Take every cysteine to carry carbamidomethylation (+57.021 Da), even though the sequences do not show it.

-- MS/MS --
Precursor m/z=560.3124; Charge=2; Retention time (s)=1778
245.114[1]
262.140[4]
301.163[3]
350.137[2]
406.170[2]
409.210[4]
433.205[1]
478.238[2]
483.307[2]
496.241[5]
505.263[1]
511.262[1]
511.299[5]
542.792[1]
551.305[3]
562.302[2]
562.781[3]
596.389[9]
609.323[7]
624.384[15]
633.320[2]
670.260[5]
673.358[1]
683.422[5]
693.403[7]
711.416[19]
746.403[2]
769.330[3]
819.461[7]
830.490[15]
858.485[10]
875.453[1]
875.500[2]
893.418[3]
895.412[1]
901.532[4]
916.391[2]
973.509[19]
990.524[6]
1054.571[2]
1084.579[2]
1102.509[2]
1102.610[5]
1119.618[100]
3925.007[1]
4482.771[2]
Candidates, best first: {"GSRPLLSFDK": "99%"}
Molecular formula: C50H82N14O15
Calculated monoisotopic mass: 1118.6084 Da
Precursor mass error: +1.6 ppm
Matched intensity: 81%
Backbone bonds with an ion: 6 of 9
Precursor neutral mass: 1118.610 Da
Order not shown by the fragments: G1-R3, P4-L5
Interpreted peaks: y2 262.140; y3 409.210; y4 496.241; y5 609.323; y7 819.461; b3 301.163; b5 511.299; b6 624.384; b7 711.416; b8 858.485; b9 973.509; y2-NH3 245.114; b7-H2O 693.403; a5 483.307; a6 596.389; a7 683.422; a8 830.490; precursor-H2O 2+ 551.305; precursor 1119.618; internal-SFD 350.137; internal-PLLSFD 673.358

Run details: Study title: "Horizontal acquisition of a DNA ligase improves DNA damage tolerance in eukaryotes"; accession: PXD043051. Taxon: Adineta vaga. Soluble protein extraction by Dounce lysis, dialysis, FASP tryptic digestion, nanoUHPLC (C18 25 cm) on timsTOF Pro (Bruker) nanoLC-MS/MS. Digestion enzyme: trypsin. The instrument was timsTOF Pro.